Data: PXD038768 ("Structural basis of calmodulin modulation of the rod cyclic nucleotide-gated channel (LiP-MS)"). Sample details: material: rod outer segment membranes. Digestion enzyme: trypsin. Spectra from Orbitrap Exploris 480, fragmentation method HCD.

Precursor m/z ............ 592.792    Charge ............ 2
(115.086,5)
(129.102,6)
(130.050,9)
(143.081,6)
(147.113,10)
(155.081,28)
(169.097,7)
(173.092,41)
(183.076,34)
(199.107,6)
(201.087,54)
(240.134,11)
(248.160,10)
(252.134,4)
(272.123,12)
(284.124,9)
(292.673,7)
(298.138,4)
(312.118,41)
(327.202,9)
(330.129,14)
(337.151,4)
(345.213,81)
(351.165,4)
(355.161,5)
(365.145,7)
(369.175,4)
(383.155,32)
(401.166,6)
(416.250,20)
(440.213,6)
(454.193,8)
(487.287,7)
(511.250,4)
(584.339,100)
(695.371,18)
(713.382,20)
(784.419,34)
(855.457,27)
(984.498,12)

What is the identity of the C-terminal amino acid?
Lysine, K.

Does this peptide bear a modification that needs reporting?
None to report.

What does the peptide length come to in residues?
Peptide length = 12 residues.

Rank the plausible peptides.
#1 EAEAAEPAAPTK - 0.99

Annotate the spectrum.
115.086 is internal AA-CO, 129.102 is y1-H2O, 143.081 is internal AA, 147.113 is y1, 169.097 is internal PA, 173.092 is a2, 183.076 is b2-H2O, 199.107 is internal PT, 201.087 is b2, 240.134 is internal PAA, 248.160 is y2, 272.123 is internal AEA, 292.673 is y6^2, 298.138 is internal AEP, 312.118 is b3-H2O, 327.202 is y3-H2O, 330.129 is b3, 345.213 is y3, 369.175 is internal AAEP, 383.155 is b4-H2O, 401.166 is b4, 416.250 is y4, 454.193 is b5-H2O, 487.287 is y5, 584.339 is y6, 695.371 is y7-H2O, 713.382 is y7, 784.419 is y8, 855.457 is y9, 984.498 is y10

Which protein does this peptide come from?
Brain acid soluble protein 1 (BASP1, P80724), residues 127 to 138.